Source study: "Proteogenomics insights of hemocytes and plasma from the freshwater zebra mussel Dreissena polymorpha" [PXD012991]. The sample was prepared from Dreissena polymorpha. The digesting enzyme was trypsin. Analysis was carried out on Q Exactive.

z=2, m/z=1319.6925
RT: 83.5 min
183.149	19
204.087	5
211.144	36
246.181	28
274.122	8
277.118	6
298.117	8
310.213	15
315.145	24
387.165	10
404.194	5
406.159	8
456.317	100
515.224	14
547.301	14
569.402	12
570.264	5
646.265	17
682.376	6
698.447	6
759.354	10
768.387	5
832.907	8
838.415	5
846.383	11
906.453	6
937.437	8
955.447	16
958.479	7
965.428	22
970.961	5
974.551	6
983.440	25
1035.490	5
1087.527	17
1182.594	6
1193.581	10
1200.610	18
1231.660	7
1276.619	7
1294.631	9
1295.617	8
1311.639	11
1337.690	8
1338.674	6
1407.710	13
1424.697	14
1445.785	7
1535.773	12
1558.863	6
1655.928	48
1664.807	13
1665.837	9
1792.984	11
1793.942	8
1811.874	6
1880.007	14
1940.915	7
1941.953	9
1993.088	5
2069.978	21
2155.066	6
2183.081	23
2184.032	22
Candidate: AEWQMLSHPLTLQEFEELPLVK, very likely
Calculated mass: 2637.3513 Da
Intensity explained: 76%
Bond coverage: 17 of 21
Taxon: Dreissena polymorpha
Stretches of unproven order: A1-W3, P19-L20, V21-K22
Fragment annotation:
mz,ion
246.181,y2
456.317,y4
569.402,y5
698.447,y6
974.551,y8
1231.660,y10
1445.785,y12
1558.863,y13
1655.928,y14
1792.984,y15
1880.007,y16
1993.088,y17
387.165,b3
515.224,b4
646.265,b5
759.354,b6
846.383,b7
983.440,b8
1193.581,b10
1294.631,b11
1407.710,b12
1535.773,b13
768.387,b13^2+
1664.807,b14
832.907,b14^2+
1811.874,b15
906.453,b15^2+
1940.915,b16
970.961,b16^2+
2069.978,b17
1035.490,b17^2+
2183.081,b18
965.428,b8-18
1276.619,b11-18
955.447,a8
2155.066,a18
183.149,int PL-28
211.144,int PL
277.118,int EF
310.213,int PLV
315.145,int WQ
406.159,int EFE
682.376,int PLTLQE